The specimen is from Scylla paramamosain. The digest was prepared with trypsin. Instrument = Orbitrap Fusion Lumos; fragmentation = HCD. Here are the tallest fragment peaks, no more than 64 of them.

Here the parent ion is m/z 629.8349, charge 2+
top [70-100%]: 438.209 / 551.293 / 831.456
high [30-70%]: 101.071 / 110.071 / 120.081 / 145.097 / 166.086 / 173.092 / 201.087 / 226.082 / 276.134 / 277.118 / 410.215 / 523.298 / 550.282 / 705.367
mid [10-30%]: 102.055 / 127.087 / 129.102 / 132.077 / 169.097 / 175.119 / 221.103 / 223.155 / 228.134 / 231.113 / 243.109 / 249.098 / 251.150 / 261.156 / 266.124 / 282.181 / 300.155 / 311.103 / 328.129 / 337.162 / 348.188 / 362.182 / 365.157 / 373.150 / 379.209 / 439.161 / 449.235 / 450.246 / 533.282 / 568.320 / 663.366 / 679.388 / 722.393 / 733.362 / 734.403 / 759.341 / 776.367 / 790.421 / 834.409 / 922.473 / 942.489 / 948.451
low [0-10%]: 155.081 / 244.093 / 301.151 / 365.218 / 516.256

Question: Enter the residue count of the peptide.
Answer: 13 residues in total.

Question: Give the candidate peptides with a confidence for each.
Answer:
#1 AEVQPALTTSGGK [99%]

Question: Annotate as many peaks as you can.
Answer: 261.156 = y3 +GGK, 348.188 = y4 +S, 449.235 = y5 +T, 550.282 = y6 +T, 663.366 = y7 +L, 734.403 = y8 +A, 831.456 = y9 +P, 201.087 = b2 +AE, 300.155 = b3 +V, 129.102 = y1-H2O, 942.489 = y10-NH3, 173.092 = a2, 282.181 = internal PAL, 101.071 = immonium Q, 102.055 = immonium E

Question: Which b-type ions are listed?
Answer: b2 and b3.

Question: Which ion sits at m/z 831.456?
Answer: m/z: 831.456 | Ion: y9 | Description: the last 9 residues (PALTTSGGK), charge 1+

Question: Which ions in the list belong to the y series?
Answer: y3, y4, y5, y6, y7, y8 and y9.

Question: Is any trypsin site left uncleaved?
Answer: Missed cleavages: none.